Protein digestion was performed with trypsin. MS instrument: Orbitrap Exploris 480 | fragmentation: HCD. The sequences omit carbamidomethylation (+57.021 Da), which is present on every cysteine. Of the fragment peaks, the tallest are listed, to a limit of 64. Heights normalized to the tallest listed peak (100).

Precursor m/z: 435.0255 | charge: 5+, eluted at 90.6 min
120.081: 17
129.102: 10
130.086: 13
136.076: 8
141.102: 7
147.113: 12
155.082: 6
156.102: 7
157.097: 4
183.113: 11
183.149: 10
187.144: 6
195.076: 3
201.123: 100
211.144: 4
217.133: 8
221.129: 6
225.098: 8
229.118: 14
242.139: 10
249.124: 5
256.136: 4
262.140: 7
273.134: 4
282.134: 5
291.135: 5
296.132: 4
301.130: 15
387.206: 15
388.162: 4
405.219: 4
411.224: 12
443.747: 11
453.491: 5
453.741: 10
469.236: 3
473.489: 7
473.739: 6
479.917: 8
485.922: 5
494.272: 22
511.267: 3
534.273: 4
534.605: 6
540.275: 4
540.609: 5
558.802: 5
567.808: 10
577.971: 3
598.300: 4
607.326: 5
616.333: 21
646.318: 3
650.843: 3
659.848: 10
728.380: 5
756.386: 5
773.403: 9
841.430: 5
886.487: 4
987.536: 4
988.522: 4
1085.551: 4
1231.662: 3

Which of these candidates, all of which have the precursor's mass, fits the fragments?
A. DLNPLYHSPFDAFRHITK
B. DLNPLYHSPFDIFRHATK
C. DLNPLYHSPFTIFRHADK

Selected: C, DLNPLYHSPFTIFRHADK.

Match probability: 0.99
Labelled peaks: 147.11 y1, 262.14 y2, 773.40 y6, 387.21 y6²⁺, 886.49 y7, 443.75 y7²⁺, 987.54 y8, 494.27 y8²⁺, 567.81 y9²⁺, 1231.66 y10, 616.33 y10²⁺, 411.22 y10³⁺, 659.85 y11²⁺, 728.38 y12²⁺, 485.92 y12³⁺, 540.28 y13³⁺, 577.97 y14³⁺, 229.12 b2, 129.10 y1-H2O, 130.09 y1-NH3, 756.39 y6-NH3, 558.80 y9-H2O²⁺, 607.33 y10-H2O²⁺, 650.84 y11-H2O²⁺, 201.12 a2, 183.15 int. PL-CO, 211.14 int. PL, 221.13 int. FT-CO, 225.10 int. HS, 249.12 int. FT, 273.13 int. YH-CO, 301.13 int. YH, 388.16 int. YHS, 511.27 int. PLYH, 598.30 int. PLYHS, 120.08 immonium F, 136.08 immonium Y, 540.61 y13³⁺+i